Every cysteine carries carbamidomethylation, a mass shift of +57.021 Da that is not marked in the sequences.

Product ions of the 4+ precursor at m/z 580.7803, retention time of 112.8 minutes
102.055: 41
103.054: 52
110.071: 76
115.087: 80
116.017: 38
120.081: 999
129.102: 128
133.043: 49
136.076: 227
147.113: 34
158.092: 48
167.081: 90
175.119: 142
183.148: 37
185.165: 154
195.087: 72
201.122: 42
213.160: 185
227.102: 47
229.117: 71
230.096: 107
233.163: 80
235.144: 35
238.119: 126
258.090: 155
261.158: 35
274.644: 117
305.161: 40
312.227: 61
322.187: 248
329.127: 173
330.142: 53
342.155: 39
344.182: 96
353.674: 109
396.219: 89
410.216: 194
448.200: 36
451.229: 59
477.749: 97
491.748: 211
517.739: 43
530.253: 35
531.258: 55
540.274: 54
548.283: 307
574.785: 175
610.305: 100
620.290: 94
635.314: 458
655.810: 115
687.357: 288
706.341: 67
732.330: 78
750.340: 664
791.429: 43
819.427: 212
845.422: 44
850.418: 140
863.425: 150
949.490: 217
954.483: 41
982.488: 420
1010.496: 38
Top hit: GHFLHNIYPCAFIDSPEFR (0.99)
Calculated monoisotopic mass: 2319.0895 Da | Mass error: +1.1 ppm | Intensity explained: 72% | Bond coverage: 15 of 18
Fragment ions: 175.119 (y_1+); 322.187 (y_2+); 451.229 (y_3+); 548.283 (y_4+); 274.644 (y_4++); 635.314 (y_5+); 750.340 (y_6+); 863.425 (y_7+); 1010.496 (y_8+); 195.087 (b_2+); 342.155 (b_3+); 706.341 (b_6+); 353.674 (b_6++); 819.427 (b_7+); 410.216 (b_7++); 982.488 (b_8+); 491.748 (b_8++); 540.274 (b_9++); 620.290 (b_10++); 655.810 (b_11++); 158.092 (y_1-NH3+); 305.161 (y_2-NH3+); 531.258 (y_4-NH3+); 732.330 (y_6-H2O+); 845.422 (y_7-H2O+); 791.429 (a_7+); 201.122 (internal ID-CO); 227.102 (internal PE); 229.117 (internal ID); 230.096 (internal PC-CO); 233.163 (internal FL-CO); 258.090 (internal PC); 261.158 (internal FL); 329.127 (internal PCA); 102.055 (imm(E)); 110.071 (imm(H)); 120.081 (imm(F)); 133.043 (imm(C(cam))); 136.076 (imm(Y))

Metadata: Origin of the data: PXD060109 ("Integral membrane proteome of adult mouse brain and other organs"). The sample was prepared from Mus musculus. The proteins underwent trypsin digestion.